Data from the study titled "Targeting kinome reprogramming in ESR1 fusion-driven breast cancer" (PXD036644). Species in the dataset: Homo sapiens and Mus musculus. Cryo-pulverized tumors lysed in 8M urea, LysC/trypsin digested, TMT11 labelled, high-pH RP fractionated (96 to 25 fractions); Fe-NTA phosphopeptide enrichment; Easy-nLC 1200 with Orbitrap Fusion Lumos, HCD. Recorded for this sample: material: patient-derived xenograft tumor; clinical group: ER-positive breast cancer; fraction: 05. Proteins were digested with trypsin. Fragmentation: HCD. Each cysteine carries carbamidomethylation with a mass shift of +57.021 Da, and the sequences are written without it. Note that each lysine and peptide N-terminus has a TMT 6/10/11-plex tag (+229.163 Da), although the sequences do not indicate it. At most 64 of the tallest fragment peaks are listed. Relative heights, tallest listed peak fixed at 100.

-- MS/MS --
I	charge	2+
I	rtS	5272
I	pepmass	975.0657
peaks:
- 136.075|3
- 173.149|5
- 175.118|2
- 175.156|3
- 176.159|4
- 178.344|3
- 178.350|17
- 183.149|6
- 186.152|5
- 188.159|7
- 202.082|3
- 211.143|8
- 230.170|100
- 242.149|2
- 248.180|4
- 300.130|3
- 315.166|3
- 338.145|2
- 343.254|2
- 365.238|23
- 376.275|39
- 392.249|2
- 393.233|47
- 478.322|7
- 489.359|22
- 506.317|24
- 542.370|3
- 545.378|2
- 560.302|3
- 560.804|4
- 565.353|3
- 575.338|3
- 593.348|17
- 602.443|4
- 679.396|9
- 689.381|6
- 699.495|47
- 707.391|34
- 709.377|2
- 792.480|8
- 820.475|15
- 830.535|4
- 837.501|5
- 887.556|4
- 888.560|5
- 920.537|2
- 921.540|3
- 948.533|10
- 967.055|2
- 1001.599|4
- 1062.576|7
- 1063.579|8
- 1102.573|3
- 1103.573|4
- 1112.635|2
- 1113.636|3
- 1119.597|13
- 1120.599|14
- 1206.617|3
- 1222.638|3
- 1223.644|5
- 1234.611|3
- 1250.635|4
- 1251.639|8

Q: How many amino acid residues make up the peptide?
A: Residue count: 13.

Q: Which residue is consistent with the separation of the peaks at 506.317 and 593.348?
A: Delta = 87.031; match: serine (S) (residue mass 87.032).

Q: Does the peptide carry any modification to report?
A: No modification to report.

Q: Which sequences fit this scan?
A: YLSNLQNGMPLLK
Confidence in the match: 0.99

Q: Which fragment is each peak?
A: imm(Y) 136.075 | int. PL-CO 183.149 | int. SN 202.082 | int. PL 211.143 | cleaved tag 230.170 | int. LQ 242.149 | int. QNG 300.130 | int. LSN 315.166 | a1 365.238 | y1 376.275 | b1 393.233 | a2 478.322 | y2 489.359 | b2 506.317 | a3 565.353 | b3-H2O 575.338 | b3 593.348 | y3 602.443 | a4 679.396 | b4-H2O 689.381 | y4 699.495 | b4 707.391 | a5 792.480 | b5 820.475 | y5 830.535 | y6 887.556 | a6 920.537 | b6 948.533 | y7 1001.599 | b7 1062.576 | b7 isotope 1063.579 | b8-NH3 1102.573 | b8-NH3 isotope 1103.573 | y8-NH3 1112.635 | y8-NH3 isotope 1113.636 | b8 1119.597 | b8 isotope 1120.599 | a9 1222.638 | b9 1250.635